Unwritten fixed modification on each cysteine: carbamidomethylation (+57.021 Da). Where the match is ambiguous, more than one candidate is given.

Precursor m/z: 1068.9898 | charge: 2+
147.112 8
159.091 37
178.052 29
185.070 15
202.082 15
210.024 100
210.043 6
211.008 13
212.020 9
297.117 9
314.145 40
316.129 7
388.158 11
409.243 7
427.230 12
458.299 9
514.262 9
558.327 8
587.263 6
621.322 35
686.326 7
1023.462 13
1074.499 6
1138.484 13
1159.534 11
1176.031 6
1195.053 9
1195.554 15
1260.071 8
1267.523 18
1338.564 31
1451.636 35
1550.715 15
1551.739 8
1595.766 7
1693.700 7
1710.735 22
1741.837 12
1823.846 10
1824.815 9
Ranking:
  NAQLCVLAEDCNQPDYVK [99%]
Mods: only the fixed ones
Monoisotopic mass: 2135.9616 Da
Error: +1.6 ppm
Share of listed intensity explained: 45%
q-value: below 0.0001
Precursor neutral mass: 2135.965 Da
Order not shown by the fragments: N1-Q3, C11-Q13, P14-D15, Y16-V17
Peak labels: 147.112 is y1, 297.117 is b3-NH3, 314.145 is b3, 409.243 is y3, 427.230 is b4, 587.263 is b5, 621.322 is y5, 686.326 is b6, 1023.462 is y8, 1138.484 is y9, 1267.523 is y10, 1338.564 is y11, 1451.636 is y12, 1550.715 is y13, 1693.700 is y14-NH3, 1710.735 is y14, 1823.846 is y15

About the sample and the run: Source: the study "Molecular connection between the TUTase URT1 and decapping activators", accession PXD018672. Sampled organism(s): Arabidopsis thaliana. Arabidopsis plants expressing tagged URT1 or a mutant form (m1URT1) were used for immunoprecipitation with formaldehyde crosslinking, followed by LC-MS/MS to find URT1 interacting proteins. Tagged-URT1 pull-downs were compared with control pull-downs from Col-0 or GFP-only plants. Cleavage enzyme: trypsin.